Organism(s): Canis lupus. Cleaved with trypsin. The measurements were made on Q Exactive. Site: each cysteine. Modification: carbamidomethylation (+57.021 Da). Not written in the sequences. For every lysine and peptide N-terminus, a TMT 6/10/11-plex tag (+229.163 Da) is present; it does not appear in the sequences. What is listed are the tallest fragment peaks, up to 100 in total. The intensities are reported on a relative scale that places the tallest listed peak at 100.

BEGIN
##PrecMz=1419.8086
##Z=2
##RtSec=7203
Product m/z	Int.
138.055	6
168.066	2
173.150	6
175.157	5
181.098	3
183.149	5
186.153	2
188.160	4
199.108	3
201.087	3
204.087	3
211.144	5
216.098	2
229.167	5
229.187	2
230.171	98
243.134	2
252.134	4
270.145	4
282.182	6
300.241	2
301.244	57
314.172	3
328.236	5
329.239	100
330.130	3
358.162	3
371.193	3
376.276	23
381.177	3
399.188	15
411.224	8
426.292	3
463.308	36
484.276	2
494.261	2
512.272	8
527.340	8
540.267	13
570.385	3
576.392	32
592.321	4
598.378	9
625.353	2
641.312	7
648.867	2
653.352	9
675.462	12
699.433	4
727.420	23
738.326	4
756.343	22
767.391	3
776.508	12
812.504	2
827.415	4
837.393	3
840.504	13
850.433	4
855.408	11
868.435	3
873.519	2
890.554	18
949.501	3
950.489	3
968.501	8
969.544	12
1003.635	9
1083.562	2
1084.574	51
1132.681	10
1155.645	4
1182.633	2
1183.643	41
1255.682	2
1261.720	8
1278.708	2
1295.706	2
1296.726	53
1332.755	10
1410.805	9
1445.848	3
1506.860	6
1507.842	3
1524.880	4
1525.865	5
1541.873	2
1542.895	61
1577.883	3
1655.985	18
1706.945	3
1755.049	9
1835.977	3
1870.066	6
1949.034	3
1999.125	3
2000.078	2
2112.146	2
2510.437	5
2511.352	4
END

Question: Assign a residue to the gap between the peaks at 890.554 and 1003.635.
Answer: The gap amounts to 113.081; the matching residue is leucine or isoleucine (L/I) at residue mass 113.084.

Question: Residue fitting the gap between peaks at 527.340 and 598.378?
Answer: The difference is 71.038, which corresponds to alanine (A), residue mass 71.037.

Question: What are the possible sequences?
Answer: VPTAELEDVLPLAEEINTVLSK
ID confidence: 0.99

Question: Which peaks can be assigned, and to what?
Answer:
181.098: PT-H2O internal
183.149: LP-CO internal
199.108: PT internal
201.087: AE internal
211.144: LP internal
216.098: NT internal
230.171: intact tag
243.134: EL internal
252.134: PTA-H2O internal
270.145: PTA internal
282.182: PLA internal
301.244: a1
314.172: AEL internal
329.239: b1
330.130: AEE internal
358.162: LED internal
376.276: y1
399.188: PTAE internal
411.224: PLAE internal
426.292: b2
463.308: y2
512.272: PTAEL internal
527.340: b3
540.267: PLAEE internal
570.385: a4
576.392: y3
598.378: b4
641.312: PTAELE internal
653.352: PLAEEI internal
675.462: y4
727.420: b5
776.508: y5
812.504: a6
840.504: b6
873.519: y6-NH3
890.554: y6
969.544: b7
1003.635: y7
1084.574: b8
1132.681: y8
1155.645: a9
1183.643: b9
1261.720: y9
1278.708: b10-H2O
1296.726: b10
1332.755: y10
1410.805: precursor-H2O++
1445.848: y11
1506.860: b12
1524.880: y12-H2O
1525.865: y12-NH3
1542.895: y12
1655.985: y13
1706.945: b14
1755.049: y14
1835.977: b15
1870.066: y15
1999.125: y16

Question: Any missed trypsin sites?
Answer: None present.